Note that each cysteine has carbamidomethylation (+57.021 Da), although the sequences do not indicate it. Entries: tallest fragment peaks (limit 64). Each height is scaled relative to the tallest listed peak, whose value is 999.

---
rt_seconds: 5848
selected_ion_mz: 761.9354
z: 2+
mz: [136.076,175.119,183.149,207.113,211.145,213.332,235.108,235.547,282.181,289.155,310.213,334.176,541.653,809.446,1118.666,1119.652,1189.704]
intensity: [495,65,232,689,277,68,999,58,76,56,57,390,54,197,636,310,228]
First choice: AYVAPLVYATLVSR
Certainty: 90%
Modifications: none; Monoisotopic mass: 1521.8555 Da; Matched intensity: 89%; Cleavages seen: 5 of 13; Neutral mass: 1521.856 Da; Residues the ladder does not order: A1-Y2, P5-V7, Y8-S13
Interpreted peaks: 136.076 = imm. Y, 175.119 = y_1, 183.149 = int(PL-CO), 207.113 = a_2, 211.145 = int(PL), 235.108 = b_2, 282.181 = int(APL), 310.213 = int(PLV), 334.176 = b_3, 809.446 = y_7, 1118.666 = y_10, 1189.704 = y_11

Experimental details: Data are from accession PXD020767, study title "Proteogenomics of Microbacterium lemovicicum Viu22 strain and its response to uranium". Taxon: Microbacterium sp. LEw-1055. Proteins separated by SDS-PAGE, bands sliced and digested with trypsin; peptides analysed by nanoLC-MS/MS on a Q Exactive HF with a 180-min gradient. Sample conditions: strain: Viu22. The digestion used trypsin. Analysis was carried out on Q Exactive HF.